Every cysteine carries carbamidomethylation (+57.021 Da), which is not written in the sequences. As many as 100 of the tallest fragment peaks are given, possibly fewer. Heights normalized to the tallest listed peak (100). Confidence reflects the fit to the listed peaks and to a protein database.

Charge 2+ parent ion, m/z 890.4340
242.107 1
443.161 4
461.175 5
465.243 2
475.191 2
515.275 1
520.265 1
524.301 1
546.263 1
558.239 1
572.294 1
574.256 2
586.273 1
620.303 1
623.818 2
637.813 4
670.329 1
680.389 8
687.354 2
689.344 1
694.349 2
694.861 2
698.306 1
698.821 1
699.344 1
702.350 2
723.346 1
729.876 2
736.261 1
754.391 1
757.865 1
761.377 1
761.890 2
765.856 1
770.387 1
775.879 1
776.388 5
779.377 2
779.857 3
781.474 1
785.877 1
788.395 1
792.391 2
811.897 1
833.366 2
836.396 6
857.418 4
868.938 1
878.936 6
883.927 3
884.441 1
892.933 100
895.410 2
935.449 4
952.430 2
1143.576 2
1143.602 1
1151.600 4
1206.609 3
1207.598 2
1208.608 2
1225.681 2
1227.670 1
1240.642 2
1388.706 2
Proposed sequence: CNSVLPGFIATPM(+15.99)TQK
Posterior probability: 0.90
Calculated mass: 1778.8695 Da
Share of listed intensity explained: 8%
Precursor neutral mass: 1778.853 Da
Explained peaks: 620.303 (y5), 792.391 (y7), 1206.609 (y11), 461.175 (b4), 574.256 (b5), 443.161 (b4-H2O), 546.263 (a5)

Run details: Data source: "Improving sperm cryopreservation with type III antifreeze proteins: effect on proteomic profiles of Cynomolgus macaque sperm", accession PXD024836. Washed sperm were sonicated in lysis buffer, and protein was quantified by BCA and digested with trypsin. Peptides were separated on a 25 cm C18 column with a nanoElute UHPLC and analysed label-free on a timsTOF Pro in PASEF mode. Experimental condition: organism: Macaca fascicularis; material: sperm. Cleaved with trypsin. The peptides were measured on timsTOF Pro.